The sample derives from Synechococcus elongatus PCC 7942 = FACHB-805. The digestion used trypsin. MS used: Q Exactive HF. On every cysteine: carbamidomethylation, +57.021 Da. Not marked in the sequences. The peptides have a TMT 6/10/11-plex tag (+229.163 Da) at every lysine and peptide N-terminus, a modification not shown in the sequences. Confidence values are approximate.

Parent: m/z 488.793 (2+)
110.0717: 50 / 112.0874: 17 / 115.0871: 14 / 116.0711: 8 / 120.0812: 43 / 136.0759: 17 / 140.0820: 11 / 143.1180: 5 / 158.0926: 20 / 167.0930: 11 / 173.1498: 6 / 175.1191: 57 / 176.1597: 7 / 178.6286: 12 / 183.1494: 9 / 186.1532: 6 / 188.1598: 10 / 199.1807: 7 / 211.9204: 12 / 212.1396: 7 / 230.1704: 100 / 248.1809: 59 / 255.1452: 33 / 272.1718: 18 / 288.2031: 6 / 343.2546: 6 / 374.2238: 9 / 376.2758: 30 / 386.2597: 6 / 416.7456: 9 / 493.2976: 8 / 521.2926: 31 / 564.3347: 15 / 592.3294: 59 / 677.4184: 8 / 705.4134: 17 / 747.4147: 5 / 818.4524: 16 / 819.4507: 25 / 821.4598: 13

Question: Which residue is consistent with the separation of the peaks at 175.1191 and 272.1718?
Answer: The residue mass of proline (P) is 97.0528, which matches the gap of 97.0527.

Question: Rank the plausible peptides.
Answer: GSFALPR - secure

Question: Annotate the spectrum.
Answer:
* 112.0874 = Imm-R-NH3
* 120.0812 = Imm-F
* 158.0926 = y1-NH3
* 175.1191 = y1
* 230.1704 = intact tag
* 255.1452 = y2-NH3
* 272.1718 = y2
* 374.2238 = b2
* 493.2976 = a3
* 521.2926 = b3
* 564.3347 = a4
* 592.3294 = b4
* 677.4184 = a5
* 705.4134 = b5